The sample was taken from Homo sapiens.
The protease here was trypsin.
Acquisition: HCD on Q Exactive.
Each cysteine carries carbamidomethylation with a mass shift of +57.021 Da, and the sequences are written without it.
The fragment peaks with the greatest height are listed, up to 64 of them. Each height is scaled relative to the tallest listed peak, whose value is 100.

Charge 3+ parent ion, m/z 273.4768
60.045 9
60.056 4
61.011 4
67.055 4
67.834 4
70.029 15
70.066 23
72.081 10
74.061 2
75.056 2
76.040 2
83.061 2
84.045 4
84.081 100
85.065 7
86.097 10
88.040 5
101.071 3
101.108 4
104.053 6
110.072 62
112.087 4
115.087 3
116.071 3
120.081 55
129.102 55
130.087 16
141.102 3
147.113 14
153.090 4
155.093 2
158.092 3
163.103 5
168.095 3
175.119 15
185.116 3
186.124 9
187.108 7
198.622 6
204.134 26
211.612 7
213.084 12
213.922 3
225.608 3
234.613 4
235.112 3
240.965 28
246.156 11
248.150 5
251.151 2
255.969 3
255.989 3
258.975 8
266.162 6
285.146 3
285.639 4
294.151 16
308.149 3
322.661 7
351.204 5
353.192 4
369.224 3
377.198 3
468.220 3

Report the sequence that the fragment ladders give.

Charge 3+ and m/z 273.4768 put the neutral mass of the precursor at 817.409 Da.

Reading from the C-terminal end, the y series starts at water plus a proton (19.018):
y1 147.113: +128.095 = K
y2 204.134: +57.021 = G
y3 351.204: +147.070 = F
The whole peptide (MH+) lies 467.21 above the last y ion, matching an open gap

Reading the b ions from the N-terminus, with a proton (1.007) as the start:
b2 266.162: +265.155 = possibly H + K (order not shown)
b3 353.192: +87.030 = S
b4 468.220: +115.028 = D
Delta mass, final b ion to full peptide (MH+ minus water): 332.19 = an open gap

Combined: [265.155 Da]SDFGK. These steps give only the mass of each gap.

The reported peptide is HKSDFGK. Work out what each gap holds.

265.155 Da is HK, whose residues add up to 265.154.
The peptide's calculated mass is 817.408 Da.

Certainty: 95%
Interpreted peaks: [(60.045, "imm S"), (74.061, "y1²⁺"), (84.081, "imm K-NH3"), (88.040, "imm D"), (101.108, "imm K"), (110.072, "imm H"), (120.081, "imm F"), (129.102, "y1-H2O"), (130.087, "y1-NH3"), (147.113, "y1"), (168.095, "b3-H2O²⁺"), (186.124, "y2-H2O"), (187.108, "y2-NH3"), (204.134, "y2"), (225.608, "b4-H2O²⁺"), (234.613, "b4²⁺"), (248.150, "b2-H2O"), (266.162, "b2"), (308.149, "b5²⁺"), (351.204, "y3"), (353.192, "b3"), (468.220, "b4")]